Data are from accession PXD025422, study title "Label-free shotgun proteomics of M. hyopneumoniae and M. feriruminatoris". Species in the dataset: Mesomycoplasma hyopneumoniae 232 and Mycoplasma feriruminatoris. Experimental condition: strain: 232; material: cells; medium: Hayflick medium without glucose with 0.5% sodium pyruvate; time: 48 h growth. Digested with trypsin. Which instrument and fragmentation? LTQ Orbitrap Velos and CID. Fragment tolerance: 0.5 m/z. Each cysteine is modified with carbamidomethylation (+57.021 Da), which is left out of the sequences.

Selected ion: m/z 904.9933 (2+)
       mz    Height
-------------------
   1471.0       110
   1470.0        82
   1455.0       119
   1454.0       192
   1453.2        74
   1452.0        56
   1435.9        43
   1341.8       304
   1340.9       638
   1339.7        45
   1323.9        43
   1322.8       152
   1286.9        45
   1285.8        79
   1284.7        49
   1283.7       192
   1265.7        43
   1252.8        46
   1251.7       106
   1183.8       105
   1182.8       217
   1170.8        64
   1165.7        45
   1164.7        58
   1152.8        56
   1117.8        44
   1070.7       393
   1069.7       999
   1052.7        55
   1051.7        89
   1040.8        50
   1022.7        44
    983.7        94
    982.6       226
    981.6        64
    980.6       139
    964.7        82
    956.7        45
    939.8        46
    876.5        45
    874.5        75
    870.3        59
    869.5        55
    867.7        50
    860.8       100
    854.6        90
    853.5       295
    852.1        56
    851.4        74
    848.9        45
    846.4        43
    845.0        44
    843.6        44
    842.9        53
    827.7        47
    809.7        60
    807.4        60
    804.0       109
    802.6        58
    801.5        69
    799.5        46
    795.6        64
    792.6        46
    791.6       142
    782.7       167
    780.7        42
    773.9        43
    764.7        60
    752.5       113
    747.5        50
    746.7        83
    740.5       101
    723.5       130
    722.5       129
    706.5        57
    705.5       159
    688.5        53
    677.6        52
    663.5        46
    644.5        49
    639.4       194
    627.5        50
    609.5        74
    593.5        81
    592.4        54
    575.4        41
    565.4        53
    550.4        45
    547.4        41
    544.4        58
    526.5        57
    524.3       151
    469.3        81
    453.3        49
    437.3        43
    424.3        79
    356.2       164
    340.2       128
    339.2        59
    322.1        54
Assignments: 340.2 (y3), 453.3 (y4), 524.3 (y5), 639.4 (y6), 752.5 (y7), 853.5 (y8), 982.6 (y9), 1069.7 (y10), 1182.8 (y11), 1283.7 (y12), 1340.9 (y13), 1454.0 (y14), 791.6 (y15(2+)), 356.2 (b3), 469.3 (b4), 627.5 (b6), 740.5 (b7), 956.7 (b9), 1170.8 (b11), 1285.8 (b12), 1470.0 (b14), 804.0 (b15(2+)), 860.8 (b16(2+)), 1164.7 (y11-18), 1265.7 (y12-18), 1322.8 (y13-18), 1435.9 (y14-18), 782.7 (y15-18(2+)), 339.2 (b3-17), 609.5 (b6-18), 722.5 (b7-18), 723.5 (b7-17), 1152.8 (b11-18), 1339.7 (b13-17), 854.6 (y8 13C), 983.7 (y9 13C), 1070.7 (y10 13C), 1165.7 (y11-18 13C), 1183.8 (y11 13C), 1284.7 (y12 13C), 1286.9 (b12 13C), 1323.9 (y13-18 13C), 1341.8 (y13 13C), 1455.0 (y14 13C)
Match: LNQIGTLSETLDAIHLA 0.99
PTMs: none
Elemental formula: C79H133N21O27
Precursor mass error: +2.2 ppm
Share of listed intensity explained: 66%
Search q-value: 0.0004
Species: Mesomycoplasma hyopneumoniae
Cleavage: one end was not made by the enzyme
Stretches of unproven order: L1-N2